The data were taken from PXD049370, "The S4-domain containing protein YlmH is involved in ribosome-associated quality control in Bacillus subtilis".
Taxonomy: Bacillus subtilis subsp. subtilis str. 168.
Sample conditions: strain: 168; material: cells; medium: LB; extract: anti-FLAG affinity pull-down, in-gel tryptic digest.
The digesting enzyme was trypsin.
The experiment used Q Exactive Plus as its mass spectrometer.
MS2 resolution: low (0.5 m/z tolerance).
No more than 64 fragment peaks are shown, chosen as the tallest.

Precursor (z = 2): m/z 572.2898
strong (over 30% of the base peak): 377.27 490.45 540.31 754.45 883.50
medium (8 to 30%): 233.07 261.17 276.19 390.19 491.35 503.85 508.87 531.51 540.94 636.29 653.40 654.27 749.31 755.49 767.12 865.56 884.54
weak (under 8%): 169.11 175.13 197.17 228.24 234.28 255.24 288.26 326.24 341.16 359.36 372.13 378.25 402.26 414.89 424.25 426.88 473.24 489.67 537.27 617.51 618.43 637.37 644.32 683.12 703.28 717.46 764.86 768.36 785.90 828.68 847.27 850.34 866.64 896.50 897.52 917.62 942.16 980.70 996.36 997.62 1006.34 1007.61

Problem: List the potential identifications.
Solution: {"M[Oxidation]IETYITTR": "99%"}

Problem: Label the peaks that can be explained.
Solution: 883.50 y7, 754.45 y6, 490.45 y4, 377.27 y3, 390.19 b3, 653.40 y5, 261.17 b2, 865.56 y7-H2O, 233.07 a2, 884.54 y7 isotope, 636.29 b5-H2O, 755.49 y6 isotope, 276.19 y2, 749.31 b6-H2O, 372.13 b3-H2O, 637.37 b5-H2O isotope, 175.13 y1, 866.64 y7-H2O isotope, 850.34 b7-H2O, 378.25 y3 isotope

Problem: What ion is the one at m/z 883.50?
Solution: m/z: 883.50 | Ion: y7 | Description: the last 7 residues (ETYITTR), charge 1+

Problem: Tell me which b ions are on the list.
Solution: b2 and b3.

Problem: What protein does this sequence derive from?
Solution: Probable GTP-binding protein EngB (engB, P38424), residues 95 to 103.

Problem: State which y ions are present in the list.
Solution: y1, y2, y3, y4, y5, y6 and y7.